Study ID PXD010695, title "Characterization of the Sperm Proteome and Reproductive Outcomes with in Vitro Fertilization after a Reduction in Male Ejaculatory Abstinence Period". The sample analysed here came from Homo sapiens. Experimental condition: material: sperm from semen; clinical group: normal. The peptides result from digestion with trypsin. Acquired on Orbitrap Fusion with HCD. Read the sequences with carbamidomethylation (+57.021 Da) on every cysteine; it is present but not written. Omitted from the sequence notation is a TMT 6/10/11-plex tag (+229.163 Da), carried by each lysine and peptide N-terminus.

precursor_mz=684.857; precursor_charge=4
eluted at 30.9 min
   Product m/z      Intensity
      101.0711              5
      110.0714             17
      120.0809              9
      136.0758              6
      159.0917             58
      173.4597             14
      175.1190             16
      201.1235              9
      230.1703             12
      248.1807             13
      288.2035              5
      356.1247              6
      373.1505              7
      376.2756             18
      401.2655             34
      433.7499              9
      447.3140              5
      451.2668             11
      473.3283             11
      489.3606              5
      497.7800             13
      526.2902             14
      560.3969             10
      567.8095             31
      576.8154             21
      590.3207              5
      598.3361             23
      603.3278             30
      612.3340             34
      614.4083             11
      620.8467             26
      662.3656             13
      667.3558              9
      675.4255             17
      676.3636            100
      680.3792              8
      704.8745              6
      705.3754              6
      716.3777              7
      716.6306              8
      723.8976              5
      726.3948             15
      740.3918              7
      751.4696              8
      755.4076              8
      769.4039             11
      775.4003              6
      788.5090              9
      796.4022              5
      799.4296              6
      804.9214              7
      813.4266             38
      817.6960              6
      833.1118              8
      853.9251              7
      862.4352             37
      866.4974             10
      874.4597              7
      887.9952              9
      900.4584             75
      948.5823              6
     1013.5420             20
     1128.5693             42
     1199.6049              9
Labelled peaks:
immonium Q	101.0711
immonium H	110.0714
immonium F	120.0809
immonium Y	136.0758
immonium W	159.0917
y_1	175.1190
int VT	201.1235
tag ion	230.1703
y_2	288.2035
int WAD	373.1505
b_6(2+)	433.7499
y_3	451.2668
a_3	473.3283
b_7(2+)	497.7800
b_8(2+)	526.2902
b_9-18(2+)	567.8095
b_9(2+)	576.8154
y_4	598.3361
b_10-18(2+)	603.3278
b_10(2+)	612.3340
b_4	614.4083
b_11-18(2+)	667.3558
b_11(2+)	676.3636
y_5	726.3948
b_5	751.4696
b_12(2+)	769.4039
y_6-17	796.4022
b_13(2+)	804.9214
y_6	813.4266
b_14-17(2+)	853.9251
b_14(2+)	862.4352
b_6	866.4974
y_7	900.4584
y_8	1013.5420
y_9	1128.5693
y_10	1199.6049
Candidates, best first:
1. AVTLHDQGTAQWADLSSQFYLR: near certain
Protein: Ubiquitin-like modifier-activating enzyme 1 (UBA1, P22314) | Position in protein: 98-119 | Organism: Homo sapiens | Order not shown by the fragments: A1-L4